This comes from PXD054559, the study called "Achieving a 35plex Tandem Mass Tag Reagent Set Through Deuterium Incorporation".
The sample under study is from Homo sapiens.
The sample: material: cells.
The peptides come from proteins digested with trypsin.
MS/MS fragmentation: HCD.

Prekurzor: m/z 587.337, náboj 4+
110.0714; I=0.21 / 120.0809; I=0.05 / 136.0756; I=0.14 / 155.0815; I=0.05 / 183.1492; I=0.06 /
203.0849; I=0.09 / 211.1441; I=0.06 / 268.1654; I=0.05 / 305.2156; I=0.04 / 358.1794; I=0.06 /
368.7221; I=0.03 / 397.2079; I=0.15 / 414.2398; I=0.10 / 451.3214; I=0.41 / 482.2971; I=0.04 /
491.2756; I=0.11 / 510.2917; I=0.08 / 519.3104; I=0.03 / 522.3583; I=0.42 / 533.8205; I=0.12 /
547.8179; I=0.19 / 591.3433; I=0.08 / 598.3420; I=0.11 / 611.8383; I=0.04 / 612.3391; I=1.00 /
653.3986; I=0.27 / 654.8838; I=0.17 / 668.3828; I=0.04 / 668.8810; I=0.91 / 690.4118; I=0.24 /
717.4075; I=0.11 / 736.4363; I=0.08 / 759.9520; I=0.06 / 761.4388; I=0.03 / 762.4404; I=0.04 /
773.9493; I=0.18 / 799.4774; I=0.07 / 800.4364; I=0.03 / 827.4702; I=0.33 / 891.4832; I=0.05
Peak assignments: 451.32 -> y1 | 522.36 -> y2 | 653.40 -> y3 | 800.44 -> y4 | 591.34 -> b3 | 690.41 -> b4 | 827.47 -> b5 | 414.24 -> b5^2 | 491.28 -> b7^2 | 547.82 -> b8^2 | 612.34 -> b9^2 | 668.88 -> b10^2 | 717.41 -> b11^2 | 773.95 -> b12^2 | 736.44 -> y4-64 | 799.48 -> a5 | 155.08 -> int. PG | 183.15 -> int. LP-28 | 203.08 -> int. MA | 211.14 -> int. LP | 268.17 -> int. PGL | 358.18 -> int. PLM[+15.9949] | 397.21 -> int. PGLE | 510.29 -> int. PGLEL | 110.07 -> imm. H | 305.22 -> cleaved tag
Candidate: [+304.2071]-NATVHPGLELPLM[+15.9949]MAK[+304.2071] [0.98]
Molecular formula: C92[13C]14H178N22[15N]4O28S2
Intensity explained: 85%
Backbone bonds with an ion: 12 of 15
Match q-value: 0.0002
Protein match: Phosphoribosyl pyrophosphate synthase-associated protein 1 (PRPSAP1, Q14558)
Residues: 221-236
Neutral mass: 2345.319 Da
Residues whose order the peaks leave open: N1-T3, P6-G7